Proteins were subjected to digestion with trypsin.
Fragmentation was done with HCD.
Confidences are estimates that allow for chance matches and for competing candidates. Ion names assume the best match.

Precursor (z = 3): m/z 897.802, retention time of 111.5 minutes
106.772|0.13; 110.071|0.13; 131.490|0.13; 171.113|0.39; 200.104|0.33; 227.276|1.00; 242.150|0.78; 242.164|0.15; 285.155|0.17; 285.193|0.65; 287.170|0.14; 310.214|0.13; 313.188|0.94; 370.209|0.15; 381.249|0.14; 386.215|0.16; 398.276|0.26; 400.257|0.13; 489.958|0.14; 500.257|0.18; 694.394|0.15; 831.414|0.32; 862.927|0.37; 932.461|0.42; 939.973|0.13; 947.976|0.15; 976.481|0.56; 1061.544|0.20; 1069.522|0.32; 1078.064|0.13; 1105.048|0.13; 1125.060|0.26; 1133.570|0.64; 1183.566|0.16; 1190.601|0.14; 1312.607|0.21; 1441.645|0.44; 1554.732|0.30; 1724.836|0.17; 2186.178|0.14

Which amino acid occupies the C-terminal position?
Arginine, written R.

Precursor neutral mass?
2690.384 Da, obtained as 3 × (m/z − 1.00728).

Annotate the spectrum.
110.071 imm(H), 171.113 b2, 200.104 int. GAA, 242.150 b3, 285.155 int. GIGG, 285.193 a4, 313.188 b4, 386.215 y4, 500.257 y5, 831.414 y8, 862.927 y16^2, 932.461 y9, 947.976 y18^2, 976.481 y19^2, 1061.544 y21^2, 1069.522 y10, 1105.048 y22^2, 1125.060 y23-NH3^2, 1133.570 y23^2, 1183.566 y11, 1312.607 y12, 1441.645 y13, 1554.732 y14, 1724.836 y16

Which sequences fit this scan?
IGAAIGSGIGGLGLIEENHTSLMNGGPR (confident, 99%)

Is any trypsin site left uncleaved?
No site was missed.

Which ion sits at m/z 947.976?
m/z 947.976 corresponds to y18^2, i.e. the last 18 residues (GLGLIEENHTSLMNGGPR), charge 2+.